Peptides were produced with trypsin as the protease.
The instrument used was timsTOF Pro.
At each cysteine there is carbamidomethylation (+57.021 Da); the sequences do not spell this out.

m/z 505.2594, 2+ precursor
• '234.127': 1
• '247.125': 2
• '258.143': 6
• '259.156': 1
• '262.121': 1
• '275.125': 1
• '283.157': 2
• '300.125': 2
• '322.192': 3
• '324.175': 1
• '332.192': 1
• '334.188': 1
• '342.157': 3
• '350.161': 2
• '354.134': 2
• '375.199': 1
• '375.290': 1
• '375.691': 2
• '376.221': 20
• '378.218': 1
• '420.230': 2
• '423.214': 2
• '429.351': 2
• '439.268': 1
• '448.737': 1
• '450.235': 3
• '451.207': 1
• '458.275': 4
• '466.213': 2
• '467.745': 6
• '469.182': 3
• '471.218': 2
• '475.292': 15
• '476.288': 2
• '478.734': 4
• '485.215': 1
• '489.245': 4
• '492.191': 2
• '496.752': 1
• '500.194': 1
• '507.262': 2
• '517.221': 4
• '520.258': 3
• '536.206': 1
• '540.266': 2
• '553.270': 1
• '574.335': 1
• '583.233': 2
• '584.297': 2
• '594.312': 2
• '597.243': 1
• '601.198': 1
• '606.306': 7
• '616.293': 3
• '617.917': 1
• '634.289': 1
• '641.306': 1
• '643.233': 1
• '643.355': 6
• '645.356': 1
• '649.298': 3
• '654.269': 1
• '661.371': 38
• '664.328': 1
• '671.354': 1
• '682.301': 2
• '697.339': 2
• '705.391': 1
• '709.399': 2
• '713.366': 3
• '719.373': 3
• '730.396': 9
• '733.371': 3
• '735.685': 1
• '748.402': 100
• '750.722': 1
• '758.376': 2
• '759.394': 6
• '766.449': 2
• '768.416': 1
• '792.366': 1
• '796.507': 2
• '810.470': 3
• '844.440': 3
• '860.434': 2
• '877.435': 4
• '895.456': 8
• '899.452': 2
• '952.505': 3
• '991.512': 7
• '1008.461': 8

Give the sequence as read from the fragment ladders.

The precursor's neutral mass is 1008.504 Da, given m/z 505.2594 and charge 2+.

The y ladder begins at 19.018 (water plus a proton) and is read from the C-terminus:
y? 376.221: +357.203 = an unassigned stretch
y? 475.292: +99.071 = V
y? 661.371: +186.079 = W
y? 748.402: +87.031 = S
y? 895.456: +147.054 = F
MH+ exceeds the last y ion by 114.06, corresponding to possibly N, or G + G

Beginning at a proton (1.007), read the b ions from the N-terminus:
b? 262.121: +261.114 = a gap that may be F + N (this step gives no order)
b? 634.289: +372.168 = possibly W + W
Taking water and the last b ion from MH+ leaves 357.21 = an unassigned stretch

From these steps alone: [114.06 Da]FSWV[357.203 Da].

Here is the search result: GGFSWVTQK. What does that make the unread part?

114.06 = GG (calculated 114.043)
357.203 = TQK (calculated 357.201)
The peptide's calculated mass is 1008.503 Da.

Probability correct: 0.99
Identified fragments: 748.402 = y6, 661.371 = y5, 376.221 = y3, 475.292 = y4, 730.396 = y6-H2O, 895.456 = y7, 606.306 = a6, 643.355 = y5-H2O, 258.143 = y2-NH3, 467.745 = y8-H2O²⁺, 517.221 = b5-H2O, 616.293 = b6-H2O, 520.258 = int(FSWV), 952.505 = y8, 496.752 = p-NH3²⁺, 634.289 = b6, 262.121 = b3, 234.127 = a3